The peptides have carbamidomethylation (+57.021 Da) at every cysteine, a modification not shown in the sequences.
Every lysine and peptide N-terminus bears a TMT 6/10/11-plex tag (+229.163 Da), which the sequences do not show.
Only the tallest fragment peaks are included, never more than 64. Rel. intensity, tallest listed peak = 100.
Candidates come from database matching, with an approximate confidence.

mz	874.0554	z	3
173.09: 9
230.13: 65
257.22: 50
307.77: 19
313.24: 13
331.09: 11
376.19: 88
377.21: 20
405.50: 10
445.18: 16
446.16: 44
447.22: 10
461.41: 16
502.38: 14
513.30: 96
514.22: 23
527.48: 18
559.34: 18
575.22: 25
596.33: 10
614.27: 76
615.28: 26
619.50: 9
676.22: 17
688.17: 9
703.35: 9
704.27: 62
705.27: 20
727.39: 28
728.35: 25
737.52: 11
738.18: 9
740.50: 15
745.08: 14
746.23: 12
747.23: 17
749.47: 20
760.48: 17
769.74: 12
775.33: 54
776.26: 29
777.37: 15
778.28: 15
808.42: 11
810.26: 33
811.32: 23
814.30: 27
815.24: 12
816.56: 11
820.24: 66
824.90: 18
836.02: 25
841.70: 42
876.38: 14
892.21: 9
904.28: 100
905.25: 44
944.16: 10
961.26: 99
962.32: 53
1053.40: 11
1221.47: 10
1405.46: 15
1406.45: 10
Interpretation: TDEEAEGPYS[Phospho]DNEM[Oxidation]LTHK
Probability: 99%
Modifications: phosphorylation on S10 and oxidation on M14; Molecular formula: C101[13C]8H169N24[15N]2O44PS; Mass error: -0.4 ppm; Source protein: Receptor expression-enhancing protein 3 (REEP3, Q6NUK4); Position in protein: 201-218; Neutral mass: 2619.144 Da
Peak assignments: 257.22 [y2^2+]; 307.77 [y3^2+]; 331.09 [b1]; 376.19 [y1]; 377.21 [y1 13C]; 446.16 [b2]; 447.22 [b2 13C]; 502.38 [y6^2+]; 513.30 [y2]; 514.22 [y2 13C]; 559.34 [y7^2+]; 575.22 [b3]; 596.33 [y3-H2O]; 614.27 [y3]; 615.28 [y3 13C]; 676.22 [a4]; 703.35 [b11-H3PO4^2+]; 704.27 [b4]; 705.27 [b4 13C]; 727.39 [y4]; 760.48 [b12-H3PO4^2+]; 775.33 [b5]; 776.26 [b5 13C]; 824.90 [b13-H3PO4^2+]; 841.70 [precursor-H3PO4^3+]; 876.38 [a6]; 904.28 [b6]; 905.25 [b6 13C]; 961.26 [b7]; 962.32 [b7 13C]; 1221.47 [b9]; 1405.46 [b11-H3PO4]; 1406.45 [b11-H3PO4 13C]

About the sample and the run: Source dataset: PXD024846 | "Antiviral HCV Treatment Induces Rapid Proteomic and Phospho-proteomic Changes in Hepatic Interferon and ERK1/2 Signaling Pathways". Sampled organism(s): Homo sapiens. Experimental condition: material: liver biopsy; clinical group: chronic hepatitis C virus infection; treatment: before and after direct-acting antiviral therapy mixed in TMT plex. The spectra were recorded on Orbitrap Fusion. Fragments were measured at unit resolution, so match them within 0.5 m/z.